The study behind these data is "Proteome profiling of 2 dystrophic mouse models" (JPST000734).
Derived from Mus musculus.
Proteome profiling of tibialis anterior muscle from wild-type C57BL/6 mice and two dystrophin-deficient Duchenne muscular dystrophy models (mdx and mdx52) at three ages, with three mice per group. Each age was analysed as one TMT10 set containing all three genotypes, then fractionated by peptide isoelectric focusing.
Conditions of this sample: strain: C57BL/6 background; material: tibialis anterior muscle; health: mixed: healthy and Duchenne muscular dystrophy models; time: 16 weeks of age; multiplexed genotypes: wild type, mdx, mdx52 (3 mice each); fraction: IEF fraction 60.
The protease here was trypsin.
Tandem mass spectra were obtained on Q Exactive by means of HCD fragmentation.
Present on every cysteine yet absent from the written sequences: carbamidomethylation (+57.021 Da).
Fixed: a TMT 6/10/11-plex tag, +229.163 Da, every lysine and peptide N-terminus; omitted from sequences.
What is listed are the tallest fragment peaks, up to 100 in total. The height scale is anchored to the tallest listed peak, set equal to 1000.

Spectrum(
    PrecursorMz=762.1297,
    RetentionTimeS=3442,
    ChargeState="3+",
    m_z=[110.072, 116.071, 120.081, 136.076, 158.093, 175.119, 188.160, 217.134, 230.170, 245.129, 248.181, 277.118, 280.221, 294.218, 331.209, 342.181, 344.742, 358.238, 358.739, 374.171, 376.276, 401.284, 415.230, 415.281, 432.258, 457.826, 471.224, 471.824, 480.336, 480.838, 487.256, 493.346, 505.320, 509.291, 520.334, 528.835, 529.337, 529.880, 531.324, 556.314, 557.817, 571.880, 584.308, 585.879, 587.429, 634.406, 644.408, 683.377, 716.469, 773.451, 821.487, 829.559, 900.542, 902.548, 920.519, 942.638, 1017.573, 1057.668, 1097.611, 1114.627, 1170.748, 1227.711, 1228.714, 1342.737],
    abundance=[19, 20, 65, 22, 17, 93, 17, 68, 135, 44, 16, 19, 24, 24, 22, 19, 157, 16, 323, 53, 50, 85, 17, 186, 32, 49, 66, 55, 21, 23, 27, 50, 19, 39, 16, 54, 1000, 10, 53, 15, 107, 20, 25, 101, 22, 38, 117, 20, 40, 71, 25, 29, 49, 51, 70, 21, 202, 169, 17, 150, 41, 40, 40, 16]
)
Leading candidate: KELIDLPPFEIVTGVR (99%)
PTMs: only the fixed ones
Calculated mass: 2283.3608 Da
Intensity explained: 82%
Backbone bonds with an ion: 14 of 15
Protein: C->U-editing enzyme APOBEC-2 (Apobec2, Q9WV35)
Measured neutral mass: 2283.367 Da
Stretches of unproven order: G14-V15
Ion assignments: 120.081 is imm(F), 158.093 is y(1)-NH3, 175.119 is y(1), 217.134 is internal PF-CO, 230.170 is tag ion, 245.129 is internal PF, 277.118 is internal FE, 294.218 is b(1)++, 331.209 is y(3), 342.181 is internal PPF, 358.739 is b(2)++, 374.171 is internal PFE, 415.230 is y(4)-NH3, 415.281 is b(3)++, 432.258 is y(4), 471.224 is internal PPFE, 471.824 is b(4)++, 487.256 is internal PFEI, 509.291 is y(9)++, 520.334 is b(5)-H2O++, 529.337 is b(5)++, 531.324 is y(5), 557.817 is y(10)++, 584.308 is internal PPFEI, 585.879 is b(6)++, 587.429 is b(1), 634.406 is b(7)++, 644.408 is y(6), 683.377 is internal PPFEIV, 716.469 is b(2), 773.451 is y(7), 829.559 is b(3), 920.519 is y(8), 942.638 is b(4), 1017.573 is y(9), 1057.668 is b(5), 1114.627 is y(10), 1170.748 is b(6), 1227.711 is y(11), 1228.714 is y(11) isotope, 1342.737 is y(12)